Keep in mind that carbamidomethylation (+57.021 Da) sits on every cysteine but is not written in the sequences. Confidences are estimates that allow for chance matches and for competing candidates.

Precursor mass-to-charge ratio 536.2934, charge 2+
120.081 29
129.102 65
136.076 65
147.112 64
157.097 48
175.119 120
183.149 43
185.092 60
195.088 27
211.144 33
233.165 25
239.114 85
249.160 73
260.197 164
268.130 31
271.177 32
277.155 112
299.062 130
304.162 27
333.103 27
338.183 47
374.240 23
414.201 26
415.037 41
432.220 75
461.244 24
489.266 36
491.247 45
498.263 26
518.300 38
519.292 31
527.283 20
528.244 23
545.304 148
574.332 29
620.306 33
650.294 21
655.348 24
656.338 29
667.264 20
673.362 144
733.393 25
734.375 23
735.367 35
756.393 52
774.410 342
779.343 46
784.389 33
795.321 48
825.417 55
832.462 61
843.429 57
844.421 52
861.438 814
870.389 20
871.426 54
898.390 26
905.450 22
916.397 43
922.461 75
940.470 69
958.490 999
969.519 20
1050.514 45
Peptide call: IPSTQLQER (near certain, 99%)
Formula: C45H78N14O16
Bond coverage: 8 of 8
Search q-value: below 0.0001
From protein: carbonyl reductase (NADPH) (g.25382, A0A1B6EX40)
Position in protein: 147-155
Precursor neutral mass: 1070.572 Da
Order not shown by the fragments: none
Assignments: 157.097 -> internal PS-CO; 175.119 -> y(1); 183.149 -> a(2); 185.092 -> internal PS; 211.144 -> b(2); 304.162 -> y(2); 414.201 -> internal PSTQ; 432.220 -> y(3); 527.283 -> b(5); 545.304 -> y(4); 655.348 -> y(5)-H2O; 656.338 -> y(5)-NH3; 673.362 -> y(5); 756.393 -> y(6)-H2O; 774.410 -> y(6); 843.429 -> y(7)-H2O; 844.421 -> y(7)-NH3; 861.438 -> y(7); 958.490 -> y(8)

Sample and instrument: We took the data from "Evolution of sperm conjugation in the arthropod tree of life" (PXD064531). Proteins were proteolysed with trypsin. Acquisition instrument: Orbitrap Fusion Lumos.